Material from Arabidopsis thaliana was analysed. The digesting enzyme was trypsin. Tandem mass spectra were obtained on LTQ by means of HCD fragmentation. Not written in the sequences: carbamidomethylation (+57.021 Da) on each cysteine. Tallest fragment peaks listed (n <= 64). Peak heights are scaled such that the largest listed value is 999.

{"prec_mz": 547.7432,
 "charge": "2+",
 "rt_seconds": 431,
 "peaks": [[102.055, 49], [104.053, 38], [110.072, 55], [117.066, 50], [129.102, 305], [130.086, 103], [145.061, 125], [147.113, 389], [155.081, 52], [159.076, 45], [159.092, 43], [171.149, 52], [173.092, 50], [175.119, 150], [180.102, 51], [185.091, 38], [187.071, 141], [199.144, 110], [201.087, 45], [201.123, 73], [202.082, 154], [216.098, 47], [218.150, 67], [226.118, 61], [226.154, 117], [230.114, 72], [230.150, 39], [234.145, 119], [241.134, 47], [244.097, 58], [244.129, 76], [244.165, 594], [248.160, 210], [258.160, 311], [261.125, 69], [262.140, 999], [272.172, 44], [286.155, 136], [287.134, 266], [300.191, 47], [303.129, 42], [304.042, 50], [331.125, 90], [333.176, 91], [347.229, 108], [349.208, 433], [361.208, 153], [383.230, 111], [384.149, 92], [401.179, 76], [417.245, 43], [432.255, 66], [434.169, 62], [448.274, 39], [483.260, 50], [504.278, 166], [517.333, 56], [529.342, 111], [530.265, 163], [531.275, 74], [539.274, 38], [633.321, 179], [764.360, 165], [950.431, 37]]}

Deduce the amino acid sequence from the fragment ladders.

Precursor m/z 547.7432, charge 2+, neutral mass 1093.472 Da.

y-ion ladder, read starting at the C-terminus, from H2O plus a proton (19.018):
y1 147.113: +128.095 = K
y2 218.150: +71.037 = A
y4 417.245: +199.095 = a gap that could be A + Q
y5 504.278: +87.033 = S
y6 633.321: +129.043 = E
y7 764.360: +131.039 = M
y? 950.431: +186.071 = a gap that could be W, or A + D, or E + G
What remains between the final y ion and the whole peptide (MH+)? 144.05 = a gap that could be G + S

Stepping through the b ions from the N-terminus, beginning from a proton (1.007):
b2 145.061: +144.054 = a gap that could be G + S
b3 202.082: +57.021 = G
b4 331.125: +129.043 = E

Sequence with mass gaps: [gap 144.054]GEMES[gap 199.095]AK.

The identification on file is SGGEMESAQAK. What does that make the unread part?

144.054 Da is SG, whose residues add up to 144.053.
199.095 Da is AQ, whose residues add up to 199.096.
Calculated mass 1093.471 Da; observed 1093.472 Da.

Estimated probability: 99%
Fragment matches:
| m/z | ion |
|---|---|
| 102.055 | imm(E) |
| 104.053 | imm(M) |
| 117.066 | a2 |
| 129.102 | y1-H2O |
| 130.086 | y1-NH3 |
| 145.061 | b2 |
| 147.113 | y1 |
| 201.123 | y2-NH3 |
| 202.082 | b3 |
| 218.150 | y2 |
| 244.129 | y5-NH3++ |
| 287.134 | SAQ internal |
| 303.129 | a4 |
| 331.125 | b4 |
| 417.245 | y4 |
| 504.278 | y5 |
| 633.321 | y6 |
| 764.360 | y7 |
| 950.431 | y9 |